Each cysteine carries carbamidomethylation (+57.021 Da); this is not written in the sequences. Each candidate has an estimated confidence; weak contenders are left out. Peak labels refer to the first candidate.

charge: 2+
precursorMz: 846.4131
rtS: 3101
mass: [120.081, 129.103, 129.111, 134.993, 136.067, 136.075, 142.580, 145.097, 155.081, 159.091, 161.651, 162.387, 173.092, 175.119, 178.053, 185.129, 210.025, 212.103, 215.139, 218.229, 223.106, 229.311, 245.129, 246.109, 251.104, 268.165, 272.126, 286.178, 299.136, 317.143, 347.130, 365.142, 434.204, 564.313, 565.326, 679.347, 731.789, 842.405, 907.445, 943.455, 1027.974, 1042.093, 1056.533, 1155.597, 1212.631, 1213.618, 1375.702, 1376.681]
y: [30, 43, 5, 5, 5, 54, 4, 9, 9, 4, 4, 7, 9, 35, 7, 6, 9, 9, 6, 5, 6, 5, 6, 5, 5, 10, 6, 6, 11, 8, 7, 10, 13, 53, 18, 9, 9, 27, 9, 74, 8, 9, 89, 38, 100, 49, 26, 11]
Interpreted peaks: y1 +R 175.119 | y4 +LFE 564.313 | y5 +D 679.347 | y6 +Y 842.405 | y7 +T 943.455 | y8 +L 1056.533 | y9 +V 1155.597 | y10 +G 1212.631 | y11 +Y 1375.702 | b2 +AT 173.092 | b4 +GS 317.143 | y3-NH3 434.204 | b2-H2O 155.081 | b3-H2O 212.103 | b4-H2O 299.136 | a2 145.097 | LT internal 215.139 | SY-CO internal 223.106 | TGS internal 246.109 | SY internal 251.104 | F immonium 120.081 | Y immonium 136.075
Peptide: ATGSYGVLTYDLFER
Probability: 99%
PTMs: none | Elemental formula: C77H114N18O25 | Explained intensity: 70% | Bond coverage: 10 of 14 | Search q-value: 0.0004 | Organism: Salmo salar | Precursor neutral mass: 1690.812 Da | Residues whose order the peaks leave open: A1-T2, G3-S4, L12-E14

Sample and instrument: The sample derives from Salmo salar. Proteins were cut into peptides with trypsin. Recorded with HCD fragmentation (instrument: Q Exactive).